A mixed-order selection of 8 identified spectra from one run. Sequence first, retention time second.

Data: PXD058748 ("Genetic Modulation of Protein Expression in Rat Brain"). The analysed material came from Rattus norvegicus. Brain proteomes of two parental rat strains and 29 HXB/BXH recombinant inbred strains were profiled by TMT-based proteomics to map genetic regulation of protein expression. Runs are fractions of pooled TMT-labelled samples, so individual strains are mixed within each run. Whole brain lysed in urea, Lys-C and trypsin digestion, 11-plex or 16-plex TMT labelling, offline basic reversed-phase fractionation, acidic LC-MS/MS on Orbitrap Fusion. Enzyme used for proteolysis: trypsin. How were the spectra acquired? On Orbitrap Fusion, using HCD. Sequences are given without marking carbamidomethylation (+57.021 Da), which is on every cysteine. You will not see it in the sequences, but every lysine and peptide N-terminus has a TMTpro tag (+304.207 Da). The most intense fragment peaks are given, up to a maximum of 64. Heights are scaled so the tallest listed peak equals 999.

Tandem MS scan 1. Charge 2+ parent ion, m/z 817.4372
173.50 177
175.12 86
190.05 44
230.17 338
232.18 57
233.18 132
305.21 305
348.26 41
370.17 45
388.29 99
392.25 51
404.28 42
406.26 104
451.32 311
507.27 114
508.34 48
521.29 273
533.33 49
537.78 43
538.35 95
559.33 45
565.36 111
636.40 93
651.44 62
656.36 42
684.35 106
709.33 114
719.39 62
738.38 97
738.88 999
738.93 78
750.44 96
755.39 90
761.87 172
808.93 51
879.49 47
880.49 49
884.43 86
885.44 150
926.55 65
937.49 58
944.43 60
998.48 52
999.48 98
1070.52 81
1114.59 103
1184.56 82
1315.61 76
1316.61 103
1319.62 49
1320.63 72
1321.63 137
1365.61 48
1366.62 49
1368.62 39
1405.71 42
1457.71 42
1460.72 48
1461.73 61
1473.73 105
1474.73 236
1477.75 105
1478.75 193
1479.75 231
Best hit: TDYAENANK (prob. 99%)
Explained peaks:
  451.32 y1+
  565.36 y2+
  636.40 y3+
  750.44 y4+
  879.49 y5+
  406.26 b1+
  521.29 b2+
  684.35 b3+
  755.39 b4+
  884.43 b5+
  998.48 b6+
  656.36 a3+
  808.93 parent-NH3++
  305.21 cleaved tag
  880.49 y5+ 13C
Elution time: 22.9 minutes

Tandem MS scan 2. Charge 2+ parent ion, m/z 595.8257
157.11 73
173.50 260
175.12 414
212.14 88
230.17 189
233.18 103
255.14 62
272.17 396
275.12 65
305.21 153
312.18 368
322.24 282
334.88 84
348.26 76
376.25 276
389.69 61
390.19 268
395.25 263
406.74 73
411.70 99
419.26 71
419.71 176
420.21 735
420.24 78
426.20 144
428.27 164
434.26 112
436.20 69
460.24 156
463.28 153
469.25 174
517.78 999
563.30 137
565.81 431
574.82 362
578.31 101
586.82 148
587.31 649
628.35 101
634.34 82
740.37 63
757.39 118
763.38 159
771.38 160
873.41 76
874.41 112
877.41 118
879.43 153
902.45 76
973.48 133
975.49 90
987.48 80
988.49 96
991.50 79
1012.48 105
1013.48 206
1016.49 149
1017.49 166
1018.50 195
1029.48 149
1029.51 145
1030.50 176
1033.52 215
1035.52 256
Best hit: EEAERPR (prob. 98%)
Explained peaks:
  175.12 y1+
  272.17 y2+
  428.27 y3+
  628.35 y5+
  757.39 y6+
  434.26 b1+
  563.30 b2+
  634.34 b3+
  763.38 b4+
  460.24 b5++
  157.11 y1-H2O+
  255.14 y2-NH3+
  740.37 y6-NH3+
  902.45 b5-NH3+
  586.82 parent-H2O++
  587.31 parent-NH3++
  305.21 cleaved tag
Elution time: 11.9 minutes

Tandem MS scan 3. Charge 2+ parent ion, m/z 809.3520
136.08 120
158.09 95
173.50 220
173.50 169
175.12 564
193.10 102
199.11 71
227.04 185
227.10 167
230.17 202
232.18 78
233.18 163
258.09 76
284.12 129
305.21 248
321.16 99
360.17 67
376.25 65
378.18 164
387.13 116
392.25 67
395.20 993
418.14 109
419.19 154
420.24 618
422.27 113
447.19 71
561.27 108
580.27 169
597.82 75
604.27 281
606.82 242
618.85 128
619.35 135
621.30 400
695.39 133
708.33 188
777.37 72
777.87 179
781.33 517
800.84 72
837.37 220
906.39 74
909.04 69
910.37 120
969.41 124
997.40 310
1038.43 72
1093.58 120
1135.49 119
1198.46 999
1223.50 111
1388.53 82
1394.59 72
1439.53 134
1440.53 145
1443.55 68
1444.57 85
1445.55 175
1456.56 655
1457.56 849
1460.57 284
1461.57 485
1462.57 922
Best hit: DCQECPEGYR (prob. 99%)
Explained peaks:
  175.12 y1+
  395.20 y3+
  621.30 y5+
  781.33 y6+
  910.37 y7+
  1038.43 y8+
  1198.46 y9+
  420.24 b1+
  580.27 b2+
  708.33 b3+
  837.37 b4+
  997.40 b5+
  1223.50 b7+
  158.09 y1-NH3+
  321.16 y2-NH3+
  378.18 y3-NH3+
  604.27 y5-NH3+
  392.25 a1+
  969.41 a5+
  800.84 parent-NH3++
  199.11 int(PE-CO)
  227.10 int(PE)
  258.09 int(CP)
  284.12 int(PEG)
  387.13 int(ECP)
  418.14 int(CQE)
  447.19 int(PEGY)
  136.08 imm Y
  305.21 cleaved tag
Elution time: 16.0 minutes

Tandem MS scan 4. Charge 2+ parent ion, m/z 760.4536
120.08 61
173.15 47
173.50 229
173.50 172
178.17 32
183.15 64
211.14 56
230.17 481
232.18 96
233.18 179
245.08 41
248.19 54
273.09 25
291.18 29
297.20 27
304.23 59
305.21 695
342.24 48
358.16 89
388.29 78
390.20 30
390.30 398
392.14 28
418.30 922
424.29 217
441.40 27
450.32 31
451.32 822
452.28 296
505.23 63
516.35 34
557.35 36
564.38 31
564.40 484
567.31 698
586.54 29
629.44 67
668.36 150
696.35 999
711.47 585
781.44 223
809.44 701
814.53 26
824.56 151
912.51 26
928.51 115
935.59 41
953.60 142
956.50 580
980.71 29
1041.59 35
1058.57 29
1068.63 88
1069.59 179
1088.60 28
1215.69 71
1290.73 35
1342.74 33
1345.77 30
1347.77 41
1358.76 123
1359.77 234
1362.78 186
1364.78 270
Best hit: FDEIFLK (prob. 99%)
Explained peaks:
  451.32 y1+
  564.40 y2+
  711.47 y3+
  824.56 y4+
  953.60 y5+
  1068.63 y6+
  452.28 b1+
  567.31 b2+
  696.35 b3+
  809.44 b4+
  956.50 b5+
  1069.59 b6+
  935.59 y5-H2O+
  424.29 a1+
  668.36 a3+
  781.44 a4+
  928.51 a5+
  1041.59 a6+
  245.08 int(DE)
  358.16 int(DEI)
  390.20 int(EIF)
  505.23 int(DEIF)
  120.08 imm F
  305.21 cleaved tag
Elution time: 91.5 minutes

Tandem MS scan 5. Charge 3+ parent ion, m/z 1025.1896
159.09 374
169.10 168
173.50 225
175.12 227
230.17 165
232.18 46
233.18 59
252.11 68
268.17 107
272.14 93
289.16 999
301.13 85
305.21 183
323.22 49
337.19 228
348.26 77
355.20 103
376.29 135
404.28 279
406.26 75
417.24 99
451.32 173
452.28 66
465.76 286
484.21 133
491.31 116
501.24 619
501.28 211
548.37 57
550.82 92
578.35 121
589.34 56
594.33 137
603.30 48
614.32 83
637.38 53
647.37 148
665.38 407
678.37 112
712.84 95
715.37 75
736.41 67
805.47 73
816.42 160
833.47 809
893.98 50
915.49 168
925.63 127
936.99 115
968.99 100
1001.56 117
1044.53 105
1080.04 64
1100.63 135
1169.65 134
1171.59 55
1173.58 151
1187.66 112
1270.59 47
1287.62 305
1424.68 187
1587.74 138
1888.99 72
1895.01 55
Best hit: VSSSPAPAVSWLYHNEEVTTIPDNR (prob. 99%)
Explained peaks:
  175.12 y1+
  289.16 y2+
  501.24 y4+
  614.32 y5+
  715.37 y6+
  816.42 y7+
  915.49 y8+
  1044.53 y9+
  1173.58 y10+
  1287.62 y11+
  1424.68 y12+
  712.84 y12++
  1587.74 y13+
  404.28 b1+
  491.31 b2+
  578.35 b3+
  665.38 b4+
  833.47 b6+
  1001.56 b8+
  1100.63 b9+
  1187.66 b10+
  893.98 b14++
  1080.04 b17++
  272.14 y2-NH3+
  484.21 y4-NH3+
  1270.59 y11-NH3+
  647.37 b4-H2O+
  1169.65 b10-H2O+
  1171.59 b19-NH3++
  376.29 a1+
  637.38 a4+
  805.47 a6+
  169.10 int(PA)
  252.11 int(HN)
  268.17 int(PAV)
  301.13 int(YH)
  337.19 int(PAPA)
  355.20 int(PAVS)
  159.09 imm W
  305.21 cleaved tag
Elution time: 87.4 minutes

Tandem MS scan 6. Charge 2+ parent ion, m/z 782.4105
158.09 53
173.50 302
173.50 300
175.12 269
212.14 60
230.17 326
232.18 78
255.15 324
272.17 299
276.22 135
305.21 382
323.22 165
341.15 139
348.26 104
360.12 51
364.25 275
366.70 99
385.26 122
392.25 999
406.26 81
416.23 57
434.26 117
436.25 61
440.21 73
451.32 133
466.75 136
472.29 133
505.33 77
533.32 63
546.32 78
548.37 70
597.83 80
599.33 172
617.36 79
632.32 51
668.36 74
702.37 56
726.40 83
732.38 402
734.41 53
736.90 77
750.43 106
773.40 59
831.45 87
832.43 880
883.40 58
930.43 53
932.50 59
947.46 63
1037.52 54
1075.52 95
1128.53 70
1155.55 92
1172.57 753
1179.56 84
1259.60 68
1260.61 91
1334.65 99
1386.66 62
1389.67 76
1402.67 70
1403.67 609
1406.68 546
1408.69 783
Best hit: SPGADVTCSLPR (prob. 99%)
Explained peaks:
  175.12 y1+
  272.17 y2+
  385.26 y3+
  472.29 y4+
  632.32 y5+
  832.43 y7+
  947.46 y8+
  1075.52 y10+
  1172.57 y11+
  392.25 b1+
  546.32 b3+
  617.36 b4+
  732.38 b5+
  831.45 b6+
  932.50 b7+
  1179.56 b9+
  158.09 y1-NH3+
  255.15 y2-NH3+
  930.43 y8-NH3+
  1155.55 y11-NH3+
  364.25 a1+
  773.40 parent-H2O++
  341.15 int(PGAD)
  440.21 int(PGADV)
  305.21 cleaved tag
Elution time: 36.8 minutes

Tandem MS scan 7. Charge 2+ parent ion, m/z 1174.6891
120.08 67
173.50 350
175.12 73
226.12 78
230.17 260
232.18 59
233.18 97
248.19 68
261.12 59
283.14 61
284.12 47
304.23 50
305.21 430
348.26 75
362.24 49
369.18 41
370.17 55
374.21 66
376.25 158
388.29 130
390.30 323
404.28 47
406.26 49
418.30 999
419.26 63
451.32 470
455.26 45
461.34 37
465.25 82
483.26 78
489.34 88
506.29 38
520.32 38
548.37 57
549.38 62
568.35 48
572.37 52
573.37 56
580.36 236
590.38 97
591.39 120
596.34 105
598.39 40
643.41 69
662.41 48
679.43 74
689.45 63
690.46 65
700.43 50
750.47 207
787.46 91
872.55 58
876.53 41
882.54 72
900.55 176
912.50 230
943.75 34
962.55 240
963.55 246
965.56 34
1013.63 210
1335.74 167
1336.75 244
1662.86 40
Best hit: LPQGSLIPYLPDAVEK (prob. 99%)
Explained peaks:
  451.32 y1+
  580.36 y2+
  679.43 y3+
  750.47 y4+
  962.55 y6+
  1335.74 y9+
  418.30 b1+
  643.41 b3+
  700.43 b4+
  787.46 b5+
  900.55 b6+
  1013.63 b7+
  882.54 b6-H2O+
  390.30 a1+
  872.55 a6+
  226.12 int(PQ)
  261.12 int(PY)
  283.14 int(PQG)
  284.12 int(PDA)
  370.17 int(PQGS)
  374.21 int(IPY)
  483.26 int(PQGSL)
  596.34 int(PQGSLI)
  305.21 cleaved tag
  963.55 y6+ 13C
  1336.75 y9+ 13C
Elution time: 94.6 minutes

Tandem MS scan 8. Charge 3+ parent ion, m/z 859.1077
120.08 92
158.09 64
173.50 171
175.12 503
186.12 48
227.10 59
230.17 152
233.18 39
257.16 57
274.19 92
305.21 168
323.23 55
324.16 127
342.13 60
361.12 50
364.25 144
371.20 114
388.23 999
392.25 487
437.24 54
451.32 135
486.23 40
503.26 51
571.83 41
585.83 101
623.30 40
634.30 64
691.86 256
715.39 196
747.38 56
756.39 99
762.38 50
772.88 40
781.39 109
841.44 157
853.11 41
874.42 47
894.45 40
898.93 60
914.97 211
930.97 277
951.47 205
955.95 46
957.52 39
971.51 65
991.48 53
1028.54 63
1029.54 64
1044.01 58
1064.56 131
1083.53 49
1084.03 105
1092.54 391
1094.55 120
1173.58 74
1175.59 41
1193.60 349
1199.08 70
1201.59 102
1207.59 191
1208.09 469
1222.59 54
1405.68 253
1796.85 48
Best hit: SPPELGERPDEIGFIMDNVR (prob. 99%)
Explained peaks:
  175.12 y1+
  274.19 y2+
  388.23 y3+
  503.26 y4+
  634.30 y5+
  747.38 y6+
  894.45 y7+
  951.47 y8+
  1064.56 y9+
  1193.60 y10+
  1405.68 y12+
  781.39 y13++
  874.42 y15++
  930.97 y16++
  1044.01 y18++
  1092.54 y19++
  392.25 b1+
  715.39 b4+
  585.83 b8++
  691.86 b10++
  756.39 b11++
  841.44 b13++
  914.97 b14++
  971.51 b15++
  1094.55 b17++
  158.09 y1-NH3+
  257.16 y2-NH3+
  371.20 y3-NH3+
  486.23 y4-NH3+
  1175.59 y10-H2O+
  772.88 y13-NH3++
  1083.53 y19-H2O++
  1084.03 y19-NH3++
  364.25 a1+
  853.11 parent-H2O+++
  227.10 int(PE)
  324.16 int(PPE)
  342.13 int(PDE)
  361.12 int(MDN)
  437.24 int(PPEL)
  623.30 int(PPELGE)
  120.08 imm F
  305.21 cleaved tag
Elution time: 89.1 minutes